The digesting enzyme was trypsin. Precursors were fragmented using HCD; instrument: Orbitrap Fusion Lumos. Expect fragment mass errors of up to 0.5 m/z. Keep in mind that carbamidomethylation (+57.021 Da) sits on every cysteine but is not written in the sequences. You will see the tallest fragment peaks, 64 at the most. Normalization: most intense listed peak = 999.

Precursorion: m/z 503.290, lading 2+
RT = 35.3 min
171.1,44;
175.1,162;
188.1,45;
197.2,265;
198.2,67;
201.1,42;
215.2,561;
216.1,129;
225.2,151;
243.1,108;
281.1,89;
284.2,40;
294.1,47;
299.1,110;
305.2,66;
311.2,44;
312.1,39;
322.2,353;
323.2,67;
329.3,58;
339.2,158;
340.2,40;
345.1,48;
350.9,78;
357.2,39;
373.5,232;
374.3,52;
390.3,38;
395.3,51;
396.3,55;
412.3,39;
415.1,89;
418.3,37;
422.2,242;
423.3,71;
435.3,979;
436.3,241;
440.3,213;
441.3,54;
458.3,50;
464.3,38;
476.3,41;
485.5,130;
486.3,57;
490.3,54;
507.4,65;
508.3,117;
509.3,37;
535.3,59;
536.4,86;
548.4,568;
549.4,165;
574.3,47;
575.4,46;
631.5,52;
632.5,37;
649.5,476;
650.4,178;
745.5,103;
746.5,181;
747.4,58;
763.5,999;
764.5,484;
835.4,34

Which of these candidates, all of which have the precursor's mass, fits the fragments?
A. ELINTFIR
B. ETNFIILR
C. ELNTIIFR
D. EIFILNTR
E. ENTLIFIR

ELNTIIFR (C). Compare the matched b and y ions: 6 for A, 2 for B, 9 for C, 4 for D and 5 for E.

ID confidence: high
Ions assigned:
763.5,y(6)
435.3,y(3)
548.4,y(4)
215.2,a(2)
764.5,y(6) isotope
649.5,y(5)
322.2,y(2)
436.3,y(3) isotope
440.3,b(4)-H2O
746.5,y(6)-NH3
650.4,y(5) isotope
549.4,y(4) isotope
175.1,y(1)
339.2,b(3)-H2O
225.2,b(2)-H2O
243.1,b(2)
745.5,y(6)-H2O
305.2,y(2)-NH3
747.4,y(6)-NH3 isotope
329.3,a(3)
631.5,y(5)-H2O
458.3,b(4)
357.2,b(3)
418.3,y(3)-NH3